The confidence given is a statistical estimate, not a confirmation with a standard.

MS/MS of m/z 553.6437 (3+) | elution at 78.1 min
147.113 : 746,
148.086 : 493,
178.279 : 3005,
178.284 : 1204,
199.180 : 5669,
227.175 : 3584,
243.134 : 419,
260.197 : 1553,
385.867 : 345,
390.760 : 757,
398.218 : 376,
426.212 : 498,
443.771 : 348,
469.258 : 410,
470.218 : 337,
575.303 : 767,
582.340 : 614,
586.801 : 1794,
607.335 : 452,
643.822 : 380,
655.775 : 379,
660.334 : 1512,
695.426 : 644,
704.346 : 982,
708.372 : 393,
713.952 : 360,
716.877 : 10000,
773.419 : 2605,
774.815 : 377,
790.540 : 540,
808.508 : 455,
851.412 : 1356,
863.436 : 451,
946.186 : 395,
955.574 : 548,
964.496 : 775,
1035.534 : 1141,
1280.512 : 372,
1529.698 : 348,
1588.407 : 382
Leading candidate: LLLFHALFEEADIK (0.99)
Modifications: none
Error: +0.8 ppm
Explained intensity: 75%
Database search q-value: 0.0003
Organism: Bacillus subtilis
Observed mass: 1657.909 Da
Marked peaks: 147.113 [y1], 260.197 [y2], 575.303 [y5], 704.346 [y6], 851.412 [y7], 426.212 [y7^2+], 964.496 [y8], 1035.534 [y9], 586.801 [y10^2+], 660.334 [y11^2+], 716.877 [y12^2+], 773.419 [y13^2+], 227.175 [b2], 695.426 [b6], 808.508 [b7], 955.574 [b8], 607.335 [b10^2+], 199.180 [a2], 398.218 [int. LFH], 469.258 [int. LFHA]

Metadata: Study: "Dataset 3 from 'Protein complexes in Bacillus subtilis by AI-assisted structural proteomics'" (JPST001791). Sample species: Bacillus subtilis subsp. subtilis str. 168. Conditions of this sample: strain: 168; material: cells, soluble proteome; treatment: in-cell crosslinking with DSSO; extract: crosslinked peptides enriched by cation exchange and size exclusion chromatography. Proteins were proteolysed with trypsin. Acquisition instrument: Orbitrap Fusion Lumos.